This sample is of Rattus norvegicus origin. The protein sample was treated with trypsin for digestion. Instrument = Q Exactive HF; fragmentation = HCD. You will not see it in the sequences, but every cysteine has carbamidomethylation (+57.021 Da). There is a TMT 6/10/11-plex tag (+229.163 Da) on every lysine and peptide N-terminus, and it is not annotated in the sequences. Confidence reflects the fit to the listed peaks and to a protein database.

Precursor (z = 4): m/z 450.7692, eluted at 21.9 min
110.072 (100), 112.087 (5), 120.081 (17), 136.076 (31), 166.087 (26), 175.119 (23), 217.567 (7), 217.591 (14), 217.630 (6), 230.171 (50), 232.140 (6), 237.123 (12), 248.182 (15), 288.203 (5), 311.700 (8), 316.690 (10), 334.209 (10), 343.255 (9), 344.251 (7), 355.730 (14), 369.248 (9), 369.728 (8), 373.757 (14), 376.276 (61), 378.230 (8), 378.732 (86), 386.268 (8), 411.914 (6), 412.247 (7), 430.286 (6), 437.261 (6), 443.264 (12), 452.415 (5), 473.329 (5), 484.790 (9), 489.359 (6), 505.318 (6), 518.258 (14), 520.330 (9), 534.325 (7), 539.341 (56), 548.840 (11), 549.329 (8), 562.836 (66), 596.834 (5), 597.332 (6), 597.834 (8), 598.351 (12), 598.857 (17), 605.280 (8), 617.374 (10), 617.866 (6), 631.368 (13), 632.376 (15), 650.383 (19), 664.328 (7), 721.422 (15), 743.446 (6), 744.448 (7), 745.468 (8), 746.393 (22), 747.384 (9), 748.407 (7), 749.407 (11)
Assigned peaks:
376.28,y1
539.34,y2
343.26,b1
430.29,b2
484.79,b7^2+
534.33,b8^2+
562.84,b9^2+
631.37,b10^2+
110.07,imm. H
112.09,imm. R-17
136.08,imm. Y
230.17,cleaved tag
Ranked matches: {"ISRPPTSVGHYK": "99%"}
Formula: C76[13C]8H136N20[15N]2O21 | Theoretical neutral mass: 1799.0459 Da | Taxon: Rattus norvegicus | Order taken from the database: R3-S7